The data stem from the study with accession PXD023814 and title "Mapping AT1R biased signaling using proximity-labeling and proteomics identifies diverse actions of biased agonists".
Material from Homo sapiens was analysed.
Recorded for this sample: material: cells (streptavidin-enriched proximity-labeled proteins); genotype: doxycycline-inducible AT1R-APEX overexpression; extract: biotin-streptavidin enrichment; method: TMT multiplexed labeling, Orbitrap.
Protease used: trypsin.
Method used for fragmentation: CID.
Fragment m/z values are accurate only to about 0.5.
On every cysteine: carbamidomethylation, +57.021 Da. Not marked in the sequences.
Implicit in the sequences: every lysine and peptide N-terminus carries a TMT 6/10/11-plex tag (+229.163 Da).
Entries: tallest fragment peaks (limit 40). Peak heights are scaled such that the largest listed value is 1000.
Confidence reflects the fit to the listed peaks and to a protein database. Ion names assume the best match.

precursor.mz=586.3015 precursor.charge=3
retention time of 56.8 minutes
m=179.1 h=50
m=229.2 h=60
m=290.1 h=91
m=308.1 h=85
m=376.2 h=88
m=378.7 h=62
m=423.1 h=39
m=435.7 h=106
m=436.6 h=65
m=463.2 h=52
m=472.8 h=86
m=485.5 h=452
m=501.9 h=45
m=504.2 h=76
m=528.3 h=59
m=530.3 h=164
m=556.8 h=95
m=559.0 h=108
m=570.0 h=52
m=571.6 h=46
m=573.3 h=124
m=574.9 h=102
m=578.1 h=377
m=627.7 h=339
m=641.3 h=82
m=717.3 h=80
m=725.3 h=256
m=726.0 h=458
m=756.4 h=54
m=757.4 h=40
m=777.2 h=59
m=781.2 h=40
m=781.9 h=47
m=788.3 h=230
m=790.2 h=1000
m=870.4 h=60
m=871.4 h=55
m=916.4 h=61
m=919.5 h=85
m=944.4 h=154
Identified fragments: 179.1 (y1+ +C), 308.1 (y2+ +E), 504.2 (y4+ +PV), 641.3 (y5+ +H), 788.3 (y6+ +F), 528.3 (b3+ +LAN), 756.4 (b5+ +VE), 870.4 (b6+ +N), 435.7 (b6++), 485.5 (b7++ +V), 559.0 (b8++ +F), 627.7 (b9++ +H), 725.3 (b11++ +PV), 790.2 (b12++ +E), 290.1 (y2-H2O+), 556.8 (y9-H2O++)
Proposed peptides:
- LANVENVFHPVEC [0.99]
PTMs: only the fixed ones | Molecular formula: C75[13C]4H122N19[15N]O23S | Monoisotopic mass: 1755.8817 Da | Precursor mass error: +0.6 ppm | Bond coverage: 8 of 12 | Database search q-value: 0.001 | Measured neutral mass: 1755.883 Da | Residues the ladder does not order: L1-N3, V4-E5, P10-V11